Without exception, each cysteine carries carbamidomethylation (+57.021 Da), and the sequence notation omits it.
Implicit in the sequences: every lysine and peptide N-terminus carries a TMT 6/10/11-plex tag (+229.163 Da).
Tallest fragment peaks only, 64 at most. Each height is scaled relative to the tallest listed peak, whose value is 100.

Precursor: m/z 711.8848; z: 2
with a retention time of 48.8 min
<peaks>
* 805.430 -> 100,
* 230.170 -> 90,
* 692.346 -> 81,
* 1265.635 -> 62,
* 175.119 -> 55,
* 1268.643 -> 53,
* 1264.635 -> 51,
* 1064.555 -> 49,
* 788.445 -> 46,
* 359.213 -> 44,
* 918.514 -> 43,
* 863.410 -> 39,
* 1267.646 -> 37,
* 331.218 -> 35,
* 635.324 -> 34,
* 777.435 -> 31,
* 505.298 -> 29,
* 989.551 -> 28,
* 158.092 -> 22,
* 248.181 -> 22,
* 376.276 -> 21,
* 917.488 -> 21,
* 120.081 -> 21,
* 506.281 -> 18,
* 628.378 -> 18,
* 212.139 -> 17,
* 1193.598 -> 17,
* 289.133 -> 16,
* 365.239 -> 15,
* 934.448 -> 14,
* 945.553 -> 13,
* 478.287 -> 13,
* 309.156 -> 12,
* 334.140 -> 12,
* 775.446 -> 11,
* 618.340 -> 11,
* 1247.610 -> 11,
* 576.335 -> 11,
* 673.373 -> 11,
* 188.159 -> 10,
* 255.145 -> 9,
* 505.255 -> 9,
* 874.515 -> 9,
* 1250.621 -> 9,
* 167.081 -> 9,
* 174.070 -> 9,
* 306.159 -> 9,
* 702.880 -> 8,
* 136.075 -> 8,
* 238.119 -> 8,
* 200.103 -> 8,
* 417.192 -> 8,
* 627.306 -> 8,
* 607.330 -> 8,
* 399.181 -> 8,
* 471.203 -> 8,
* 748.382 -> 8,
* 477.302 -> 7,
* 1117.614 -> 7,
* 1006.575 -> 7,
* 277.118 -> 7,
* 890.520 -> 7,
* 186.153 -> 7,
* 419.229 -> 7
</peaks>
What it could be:
  EFEGLLAQMR: 0.99
Molecular formula: C60[13C]4H104N15[15N]O18S; Precursor mass error: +0.8 ppm; Bond coverage: 9 of 9; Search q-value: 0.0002; Organism: Rattus norvegicus; Residues the ladder does not order: none
Peak identities: 175.12 y1 +R; 306.16 y2 +M; 505.26 y4 +AQ; 618.34 y5 +L; 788.45 y7 +GL; 917.49 y8 +E; 1064.56 y9 +F; 359.21 b1 +E; 506.28 b2 +F; 635.32 b3 +E; 692.35 b4 +G; 805.43 b5 +L; 918.51 b6 +L; 989.55 b7 +A; 1117.61 b8 +Q; 158.09 y1-NH3; 289.13 y2-NH3; 417.19 y3-NH3; 331.22 a1; 478.29 a2; 607.33 a3; 777.44 a5; 890.52 a6; 702.88 precursor-H2O^2+; 200.10 AQ internal; 277.12 FE internal; 334.14 FEG internal; 120.08 imm F; 230.17 cleaved tag

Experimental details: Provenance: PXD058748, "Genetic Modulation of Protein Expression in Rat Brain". Species of origin: Rattus norvegicus. Sample conditions: material: whole brain. Peptides were generated by digestion with trypsin. Instrument: Orbitrap Fusion; fragmentation: HCD.